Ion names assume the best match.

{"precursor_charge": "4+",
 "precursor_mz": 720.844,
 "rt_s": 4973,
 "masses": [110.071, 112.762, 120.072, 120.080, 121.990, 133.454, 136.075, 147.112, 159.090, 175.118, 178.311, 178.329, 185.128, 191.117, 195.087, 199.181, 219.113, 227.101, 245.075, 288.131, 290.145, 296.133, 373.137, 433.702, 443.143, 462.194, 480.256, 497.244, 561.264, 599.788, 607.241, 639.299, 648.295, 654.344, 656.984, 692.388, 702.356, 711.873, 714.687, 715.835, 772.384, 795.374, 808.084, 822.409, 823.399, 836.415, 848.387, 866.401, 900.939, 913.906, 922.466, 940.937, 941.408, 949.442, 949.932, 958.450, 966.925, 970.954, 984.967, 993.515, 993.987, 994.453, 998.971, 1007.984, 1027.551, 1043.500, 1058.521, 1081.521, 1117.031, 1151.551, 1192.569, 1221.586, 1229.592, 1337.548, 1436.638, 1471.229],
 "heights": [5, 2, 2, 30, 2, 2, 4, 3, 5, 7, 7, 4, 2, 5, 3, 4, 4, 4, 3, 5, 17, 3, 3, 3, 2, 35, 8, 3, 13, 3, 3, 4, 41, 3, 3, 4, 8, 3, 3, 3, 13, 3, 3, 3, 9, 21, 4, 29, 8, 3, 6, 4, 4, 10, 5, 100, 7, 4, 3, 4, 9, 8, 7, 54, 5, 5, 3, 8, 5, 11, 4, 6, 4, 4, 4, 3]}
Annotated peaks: imm. H at 110.071, imm. F at 120.080, imm. W at 159.090, y1 at 175.118, int AI at 185.128, int FA-CO at 191.117, b2 at 195.087, int FA at 219.113, int ED at 245.075, y2 at 290.145, b3 at 296.133, int QED at 373.137, y8²⁺ at 433.702, y4 at 462.194, b5 at 480.256, b10²⁺ at 497.244, y5 at 561.264, b17³⁺ at 639.299, y6 at 648.295, b13²⁺ at 715.835, b14²⁺ at 772.384, b8 at 823.399, b15²⁺ at 836.415, y8-H2O at 848.387, y8 at 866.401, b16²⁺ at 900.939, b9 at 922.466, b17-H2O²⁺ at 949.442, b17-NH3²⁺ at 949.932, b17²⁺ at 958.450, y17-H2O²⁺ at 970.954, b10 at 993.515, b18-H2O²⁺ at 998.971, b18²⁺ at 1007.984, b19²⁺ at 1081.521, b20²⁺ at 1117.031, b21-H2O²⁺ at 1151.551, b23-H2O²⁺ at 1229.592
First choice: GHTAIVEDVAWHNLQEDVFASVGDDR
Reliability: confident, 99%
PTMs: none | Molecular formula: C125H186N36O43 | Theoretical neutral mass: 2879.3474 Da | Matched intensity: 77% | Bonds covered: 18 of 25 | Measured neutral mass: 2879.347 Da

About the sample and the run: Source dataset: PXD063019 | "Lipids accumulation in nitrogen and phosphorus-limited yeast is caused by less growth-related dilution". Organisms in this study: Yarrowia lipolytica and Rhodotorula toruloides. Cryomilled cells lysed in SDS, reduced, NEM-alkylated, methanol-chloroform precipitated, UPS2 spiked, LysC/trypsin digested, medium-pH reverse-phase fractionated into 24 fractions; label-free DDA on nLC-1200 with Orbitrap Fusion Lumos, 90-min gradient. Recorded for this sample: strain: IFO0880; material: cells; method: label-free data-dependent acquisition, Orbitrap Fusion Lumos. Proteins were proteolysed with trypsin. For these spectra the fragmentation method was HCD.